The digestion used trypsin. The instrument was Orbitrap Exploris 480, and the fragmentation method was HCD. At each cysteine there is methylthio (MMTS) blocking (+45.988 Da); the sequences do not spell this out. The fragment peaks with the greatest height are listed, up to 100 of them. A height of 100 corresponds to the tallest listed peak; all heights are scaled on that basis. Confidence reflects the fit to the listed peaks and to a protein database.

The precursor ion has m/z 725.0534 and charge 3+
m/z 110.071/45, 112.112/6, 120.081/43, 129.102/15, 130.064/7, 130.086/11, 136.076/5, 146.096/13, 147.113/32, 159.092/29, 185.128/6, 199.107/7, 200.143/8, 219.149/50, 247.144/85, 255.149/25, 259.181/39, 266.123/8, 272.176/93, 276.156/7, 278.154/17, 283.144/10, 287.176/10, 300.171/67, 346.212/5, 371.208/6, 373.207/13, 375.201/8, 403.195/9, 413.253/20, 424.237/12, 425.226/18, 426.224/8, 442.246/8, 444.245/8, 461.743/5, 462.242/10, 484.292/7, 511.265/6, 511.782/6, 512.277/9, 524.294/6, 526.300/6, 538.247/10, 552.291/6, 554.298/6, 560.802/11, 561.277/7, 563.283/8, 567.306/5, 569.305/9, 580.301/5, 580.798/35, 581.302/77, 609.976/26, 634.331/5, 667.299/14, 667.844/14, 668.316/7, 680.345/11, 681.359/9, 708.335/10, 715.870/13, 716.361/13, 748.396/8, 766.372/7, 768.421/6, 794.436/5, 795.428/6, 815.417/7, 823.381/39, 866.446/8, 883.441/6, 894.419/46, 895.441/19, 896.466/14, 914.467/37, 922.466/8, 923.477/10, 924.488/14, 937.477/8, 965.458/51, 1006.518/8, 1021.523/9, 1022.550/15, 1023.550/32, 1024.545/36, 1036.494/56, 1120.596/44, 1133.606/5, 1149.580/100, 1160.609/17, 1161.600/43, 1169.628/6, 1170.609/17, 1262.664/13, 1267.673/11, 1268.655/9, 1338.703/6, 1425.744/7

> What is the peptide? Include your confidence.
#1 VFVPTGFSAFPSELLHAPEK, 99%

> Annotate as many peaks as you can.
y1+ (147.113), y2+ (276.156), y3+ (373.207), y4+ (444.245), y5+ (581.302), y9+ (1023.550), y9++ (512.277), y10+ (1120.596), y10++ (560.802), y11+ (1267.673), y11++ (634.331), y12+ (1338.703), y13+ (1425.744), y15++ (815.417), y17++ (914.467), y17+++ (609.976), b2+ (247.144), b3+ (346.212), b7+ (748.396), y1-H2O+ (129.102), y1-NH3+ (130.086), y9-NH3+ (1006.518), y10-NH3++ (552.291), b5-H2O+ (526.300), a2+ (219.149), internal PTGF (403.195), imm(H) (110.071), imm(F) (120.081), y9+ 13C (1024.545)
Probable second peptide in the scan: WLLAAAGVEFDEK (2+, m/z 724.88): b2+ (300.171), b3+ (413.253), b4+ (484.292), y4+ (538.247), y7+ (823.381), y8+ (894.419), y9+ (965.458), y10+ (1036.494), y11+ (1149.580), y12+ (1262.664)